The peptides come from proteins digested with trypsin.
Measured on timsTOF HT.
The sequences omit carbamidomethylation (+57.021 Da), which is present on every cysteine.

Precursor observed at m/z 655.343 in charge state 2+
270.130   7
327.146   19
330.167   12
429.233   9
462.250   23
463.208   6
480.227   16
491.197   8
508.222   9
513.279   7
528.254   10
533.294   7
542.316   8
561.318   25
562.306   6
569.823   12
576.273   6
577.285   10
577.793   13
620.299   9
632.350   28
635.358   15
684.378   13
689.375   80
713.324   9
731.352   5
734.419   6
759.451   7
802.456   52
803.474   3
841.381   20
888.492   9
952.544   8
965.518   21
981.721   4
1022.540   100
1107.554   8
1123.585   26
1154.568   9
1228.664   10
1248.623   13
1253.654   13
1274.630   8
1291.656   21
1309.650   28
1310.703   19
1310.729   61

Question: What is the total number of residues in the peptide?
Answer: A total of 11 residues.

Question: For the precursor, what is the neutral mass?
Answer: Taking the proton mass 1.00728 off the m/z and then multiplying by 2 gives 1308.671 Da.

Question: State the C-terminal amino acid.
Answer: Arginine (R).

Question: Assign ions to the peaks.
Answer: 327.146 (b3-H2O+), 462.250 (y3+), 480.227 (a4+), 508.222 (b4+), 561.318 (y4+), 562.306 (y10++), 632.350 (y5+), 689.375 (y6+), 731.352 (b7-H2O+), 802.456 (y7+), 965.518 (y8+), 1022.540 (y9+), 1123.585 (y10+)

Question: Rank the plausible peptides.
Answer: WTGYLGAVWTR
Estimated confidence: 0.99
Other contenders: none in contention

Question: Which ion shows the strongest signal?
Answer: m/z 1022.540 is labelled y9+, which refers to the last 9 residues (GYLGAVWTR), charge 1+.

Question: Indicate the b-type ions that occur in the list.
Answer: b4.